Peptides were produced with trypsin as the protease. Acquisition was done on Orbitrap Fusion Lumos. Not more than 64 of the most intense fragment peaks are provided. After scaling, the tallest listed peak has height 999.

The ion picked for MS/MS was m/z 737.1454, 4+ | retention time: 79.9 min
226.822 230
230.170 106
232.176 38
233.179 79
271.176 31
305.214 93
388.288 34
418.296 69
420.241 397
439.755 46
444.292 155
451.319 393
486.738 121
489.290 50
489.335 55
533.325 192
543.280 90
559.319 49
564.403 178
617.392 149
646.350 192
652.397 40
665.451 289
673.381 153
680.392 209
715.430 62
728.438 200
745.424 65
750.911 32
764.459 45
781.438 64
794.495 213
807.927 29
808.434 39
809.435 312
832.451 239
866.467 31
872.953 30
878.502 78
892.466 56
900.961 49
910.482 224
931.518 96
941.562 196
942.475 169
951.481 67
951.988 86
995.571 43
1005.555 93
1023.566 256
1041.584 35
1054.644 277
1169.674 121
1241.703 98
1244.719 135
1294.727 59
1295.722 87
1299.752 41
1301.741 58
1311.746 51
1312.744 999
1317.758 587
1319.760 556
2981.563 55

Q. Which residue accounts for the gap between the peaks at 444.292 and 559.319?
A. The gap amounts to 115.027; the matching residue is aspartate (D) at residue mass 115.027.

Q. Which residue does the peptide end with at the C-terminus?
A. That is arginine (R).

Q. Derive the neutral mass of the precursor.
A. The expression (m/z − 1.00728) × 4 evaluates to 2944.552 Da.

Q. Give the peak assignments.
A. 444.292 y4 | 559.319 y5 +D | 646.350 y6 +S | 745.424 y7 +V | 832.451 y8 +S | 931.518 y9 +V | 418.296 b1 +[TMTpro]-I | 489.335 b2 +A | 617.392 b3 +Q | 764.459 b4 +F | 878.502 b5 +N | 750.911 b11++ | 807.927 b12++ +N | 900.961 b14++ +EG | 951.481 b15++ +T | 271.176 y2-NH3 | 942.475 b15-H2O++ | 305.214 cleaved tag | 808.434 b12++ isotope | 951.988 b15++ isotope

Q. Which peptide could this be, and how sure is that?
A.
1) [TMTpro]-IAQFNVVSEAHNEGTIVSVSDGVIR (0.99)
Apparently also in the isolation window: [TMTpro]-DLFETLK[TMTpro], 2+, precursor 737.44. Ions: 451.319 y1 | 533.325 b2 | 564.403 y2 | 665.451 y3 | 680.392 b3 | 794.495 y4 | 809.435 b4 | 910.482 b5 | 941.562 y5 | 1023.566 b6 | 1054.644 y6